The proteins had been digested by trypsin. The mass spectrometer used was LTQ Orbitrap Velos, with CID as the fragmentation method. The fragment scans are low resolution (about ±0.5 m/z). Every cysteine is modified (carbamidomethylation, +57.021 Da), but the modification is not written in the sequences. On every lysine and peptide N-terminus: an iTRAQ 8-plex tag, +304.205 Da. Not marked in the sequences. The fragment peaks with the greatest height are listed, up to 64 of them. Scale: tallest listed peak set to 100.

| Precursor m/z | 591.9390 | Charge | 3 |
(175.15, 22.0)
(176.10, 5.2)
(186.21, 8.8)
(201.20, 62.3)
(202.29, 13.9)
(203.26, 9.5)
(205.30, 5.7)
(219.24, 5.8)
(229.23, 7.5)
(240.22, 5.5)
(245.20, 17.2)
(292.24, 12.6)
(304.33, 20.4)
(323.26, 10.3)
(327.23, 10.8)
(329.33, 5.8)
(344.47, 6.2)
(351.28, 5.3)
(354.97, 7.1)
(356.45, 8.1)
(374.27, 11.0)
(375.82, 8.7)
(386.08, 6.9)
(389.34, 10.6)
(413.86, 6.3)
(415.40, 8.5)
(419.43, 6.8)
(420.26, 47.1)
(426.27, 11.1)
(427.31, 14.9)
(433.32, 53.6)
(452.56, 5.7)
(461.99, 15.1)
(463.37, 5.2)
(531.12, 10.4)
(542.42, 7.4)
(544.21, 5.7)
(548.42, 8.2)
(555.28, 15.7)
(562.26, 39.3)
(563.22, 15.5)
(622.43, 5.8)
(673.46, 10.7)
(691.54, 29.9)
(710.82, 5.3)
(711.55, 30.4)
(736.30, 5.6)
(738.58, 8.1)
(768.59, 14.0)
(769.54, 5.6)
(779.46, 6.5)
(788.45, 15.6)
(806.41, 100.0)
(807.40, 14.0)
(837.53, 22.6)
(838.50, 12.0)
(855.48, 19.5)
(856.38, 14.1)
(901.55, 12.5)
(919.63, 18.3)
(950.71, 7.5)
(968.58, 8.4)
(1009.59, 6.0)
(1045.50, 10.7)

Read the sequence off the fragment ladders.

For precursor m/z 591.9390 and charge 3+: neutral mass 1772.795 Da.

Beginning at water plus a proton (19.018), read the y ions from the C-terminus:
y1 175.15: +156.13 = R
y2 304.33: +129.18 = E
y3 433.32: +128.99 = E
y4 562.26: +128.94 = E
y5 691.54: +129.28 = E
y6 806.41: +114.87 = D
y7 919.63: +113.22 = L/I
Going from the last y ion to the whole peptide (MH+): 854.17 = a gap that this step does not resolve

Starting from a proton (1.007), the b series reads from the N-terminus:
b1 420.26: +419.25 = D with the terminal +304.21
b3 711.55: +291.29 = a gap consistent with C(+57.02) + M, or Q + Y
b4 768.59: +57.04 = G
b5 855.48: +86.89 = S
b6 968.58: +113.10 = L/I

Combined: D<291.29>GSLDEEEER. These steps give only the mass of each gap. L = Leu or Ile.

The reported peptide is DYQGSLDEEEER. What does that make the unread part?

YQ accounts for the 291.29 gap (calc. 291.122).
Total: 1772.801 Da calculated, 1772.795 Da from the precursor.

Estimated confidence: 0.99
Fragment matches: y1 at 175.15, y2 at 304.33, y3-H2O at 415.40, b1 at 420.26, y3 at 433.32, b7^2 at 542.42, a2 at 555.28, y4 at 562.26, y4 iso1 at 563.22, y5-H2O at 673.46, y5 at 691.54, b3 at 711.55, b4 at 768.59, b4 iso1 at 769.54, y6 at 806.41, y6 iso1 at 807.40, b5-H2O at 837.53, b5 at 855.48, y7 at 919.63, b6 at 968.58